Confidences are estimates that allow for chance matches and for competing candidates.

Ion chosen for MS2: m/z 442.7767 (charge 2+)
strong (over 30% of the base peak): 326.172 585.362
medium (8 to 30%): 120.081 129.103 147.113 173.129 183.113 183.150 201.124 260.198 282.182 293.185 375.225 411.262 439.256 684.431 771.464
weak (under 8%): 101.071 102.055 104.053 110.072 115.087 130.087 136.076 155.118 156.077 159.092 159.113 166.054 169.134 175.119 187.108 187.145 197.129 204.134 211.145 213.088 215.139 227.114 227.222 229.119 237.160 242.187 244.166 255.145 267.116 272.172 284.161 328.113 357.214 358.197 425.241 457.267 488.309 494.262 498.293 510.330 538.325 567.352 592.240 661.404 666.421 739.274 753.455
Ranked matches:
#1 ISVPIDLK, probability 99%
Modifications: none
Molecular formula: C41H73N9O12
Mass error: +1.1 ppm
Order taken from the database: none
Explained peaks: 147.113 [y1]; 260.198 [y2]; 375.225 [y3]; 488.309 [y4]; 585.362 [y5]; 293.185 [y5++]; 684.431 [y6]; 771.464 [y7]; 201.124 [b2]; 510.330 [b5]; 129.103 [y1-H2O]; 130.087 [y1-NH3]; 242.187 [y2-H2O]; 357.214 [y3-H2O]; 358.197 [y3-NH3]; 567.352 [y5-H2O]; 666.421 [y6-H2O]; 753.455 [y7-H2O]; 183.113 [b2-H2O]; 282.182 [b3-H2O]; 173.129 [a2]; 159.113 [int SV-CO]; 169.134 [int VP-CO]; 183.150 [int PI-CO]; 187.108 [int SV]; 197.129 [int VP]; 211.145 [int PI]; 229.119 [int ID]; 284.161 [int SVP]; 326.172 [int PID]; 425.241 [int VPID]; 439.256 [int PIDL]

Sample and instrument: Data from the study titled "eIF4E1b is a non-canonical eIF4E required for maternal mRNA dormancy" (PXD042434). Source organism: Danio rerio. Protein digestion was performed with trypsin. The spectra were recorded with HCD fragmentation.